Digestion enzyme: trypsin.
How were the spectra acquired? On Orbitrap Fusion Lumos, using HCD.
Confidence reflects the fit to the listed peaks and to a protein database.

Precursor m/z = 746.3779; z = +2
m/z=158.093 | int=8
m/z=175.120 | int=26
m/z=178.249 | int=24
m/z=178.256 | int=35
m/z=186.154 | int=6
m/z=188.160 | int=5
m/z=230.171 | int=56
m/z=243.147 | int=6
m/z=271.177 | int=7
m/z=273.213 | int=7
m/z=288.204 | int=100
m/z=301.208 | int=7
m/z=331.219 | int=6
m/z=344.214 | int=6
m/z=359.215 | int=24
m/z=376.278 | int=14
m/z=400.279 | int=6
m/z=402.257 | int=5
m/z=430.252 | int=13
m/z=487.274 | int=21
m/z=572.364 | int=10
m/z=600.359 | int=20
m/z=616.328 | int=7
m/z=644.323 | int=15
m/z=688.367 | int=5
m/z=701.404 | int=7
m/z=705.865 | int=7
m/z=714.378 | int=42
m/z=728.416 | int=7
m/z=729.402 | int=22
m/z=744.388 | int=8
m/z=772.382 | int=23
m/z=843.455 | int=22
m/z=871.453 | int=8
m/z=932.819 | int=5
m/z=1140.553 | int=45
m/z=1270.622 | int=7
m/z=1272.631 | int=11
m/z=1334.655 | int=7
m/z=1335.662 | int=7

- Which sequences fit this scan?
  (tmt)-NNGEQVM(ox)ADIR
Confidence in the match: 0.99

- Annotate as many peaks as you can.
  {"158.093": "y1-NH3+", "175.120": "y1+", "230.171": "cleaved tag", "271.177": "y2-NH3+", "288.204": "y2+", "344.214": "b1+", "616.328": "a4+", "644.323": "b4+", "714.378": "precursor-CH4SO++", "744.388": "a5+", "772.382": "b5+", "843.455": "a6+", "871.453": "b6+", "1140.553": "b9-CH4SO+"}

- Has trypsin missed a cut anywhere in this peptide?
  No.

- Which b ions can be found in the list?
  b1, b4, b5 and b6.

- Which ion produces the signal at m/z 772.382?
  What appears at m/z 772.382 is b5+, namely the first 5 residues (NNGEQ), charge 1+.

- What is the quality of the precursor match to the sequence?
  The calculated m/z is 746.3748, so the error is +4.2 ppm.